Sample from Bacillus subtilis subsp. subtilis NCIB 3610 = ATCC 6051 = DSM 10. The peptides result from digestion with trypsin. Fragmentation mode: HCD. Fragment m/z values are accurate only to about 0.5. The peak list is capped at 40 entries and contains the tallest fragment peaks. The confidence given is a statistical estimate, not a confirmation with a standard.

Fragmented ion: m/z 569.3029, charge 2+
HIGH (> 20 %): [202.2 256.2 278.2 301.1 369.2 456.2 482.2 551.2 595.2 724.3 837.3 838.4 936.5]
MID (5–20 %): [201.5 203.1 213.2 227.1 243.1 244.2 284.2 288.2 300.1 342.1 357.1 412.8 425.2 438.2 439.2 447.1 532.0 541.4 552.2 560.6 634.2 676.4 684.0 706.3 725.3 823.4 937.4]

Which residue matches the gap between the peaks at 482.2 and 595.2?
That is a gap of 113.0, so it matches leucine or isoleucine (L/I) (residue mass 113.1).

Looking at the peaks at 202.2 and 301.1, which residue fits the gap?
Gap 98.9: valine (V), residue mass 99.1.

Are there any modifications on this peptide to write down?
No.

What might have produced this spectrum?
SNVLEIGFMK
Assignment confidence: confident, 99%

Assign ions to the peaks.
278.2 = y2, 425.2 = y3, 482.2 = y4, 595.2 = y5, 724.3 = y6, 837.3 = y7, 936.5 = y8, 202.2 = b2, 301.1 = b3, 706.3 = y6-H2O, 284.2 = b3-NH3, 560.6 = precursor-H2O++, 725.3 = y6 isotope, 838.4 = y7 isotope, 937.4 = y8 isotope

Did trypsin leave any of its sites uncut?
Count: 0.

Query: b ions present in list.
b2 and b3.

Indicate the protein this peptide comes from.
Putative major teichoic acid biosynthesis protein C (tagC, P27622), residues 403 to 412.